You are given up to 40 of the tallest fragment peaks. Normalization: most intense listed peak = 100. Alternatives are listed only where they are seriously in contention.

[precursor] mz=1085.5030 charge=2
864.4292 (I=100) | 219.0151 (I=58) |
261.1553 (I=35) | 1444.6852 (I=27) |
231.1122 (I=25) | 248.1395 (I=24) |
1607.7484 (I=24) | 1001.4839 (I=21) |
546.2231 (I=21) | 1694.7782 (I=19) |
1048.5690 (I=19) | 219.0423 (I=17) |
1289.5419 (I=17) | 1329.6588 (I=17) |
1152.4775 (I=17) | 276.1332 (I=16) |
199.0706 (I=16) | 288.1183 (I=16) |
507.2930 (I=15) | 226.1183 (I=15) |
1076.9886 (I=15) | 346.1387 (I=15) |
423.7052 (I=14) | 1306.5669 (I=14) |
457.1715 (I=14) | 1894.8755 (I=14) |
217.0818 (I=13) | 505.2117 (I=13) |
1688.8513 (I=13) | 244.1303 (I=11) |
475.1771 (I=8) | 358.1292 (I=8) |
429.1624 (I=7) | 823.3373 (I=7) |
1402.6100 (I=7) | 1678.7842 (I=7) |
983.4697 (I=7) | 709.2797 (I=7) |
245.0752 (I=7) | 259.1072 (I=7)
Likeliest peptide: QFSEAYDTNLHPMEFVNK - 99%
Molecular formula: C97H140N24O31S
Mass error: +3.6 ppm
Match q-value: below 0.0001
Measured neutral mass: 2168.991 Da
Residues the ladder does not order: Q1-F2, S3-E4, T8-L10, P12-E14, F15-V16, N17-K18
Interpreted peaks: 199.0706 [internal SE-H2O], 217.0818 [internal SE], 244.1303 [y2-NH3], 248.1395 [a2], 259.1072 [b2-NH3], 261.1553 [y2], 276.1332 [b2], 288.1183 [internal SEA], 346.1387 [b3-NH3], 475.1771 [b4-NH3], 505.2117 [internal PMEF], 507.2930 [y4], 546.2231 [b5-NH3], 709.2797 [b6-NH3], 864.4292 [y7], 983.4697 [y8-H2O], 1001.4839 [y8], 1076.9886 [precursor-NH3(2+)], 1152.4775 [b10-NH3], 1289.5419 [b11-NH3], 1306.5669 [b11], 1329.6588 [y11], 1444.6852 [y12], 1607.7484 [y13], 1678.7842 [y14], 1894.8755 [y16]

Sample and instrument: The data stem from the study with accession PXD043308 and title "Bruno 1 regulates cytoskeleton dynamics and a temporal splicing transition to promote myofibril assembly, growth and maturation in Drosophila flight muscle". Species of origin: Drosophila melanogaster. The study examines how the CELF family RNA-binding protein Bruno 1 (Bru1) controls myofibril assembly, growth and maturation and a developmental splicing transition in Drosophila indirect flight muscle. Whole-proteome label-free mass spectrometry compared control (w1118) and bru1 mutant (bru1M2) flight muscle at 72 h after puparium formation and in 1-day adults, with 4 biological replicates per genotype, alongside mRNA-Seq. Sample details: material: flight muscle. The proteins were cleaved with trypsin. Precursors were fragmented using HCD; instrument: Q Exactive HF.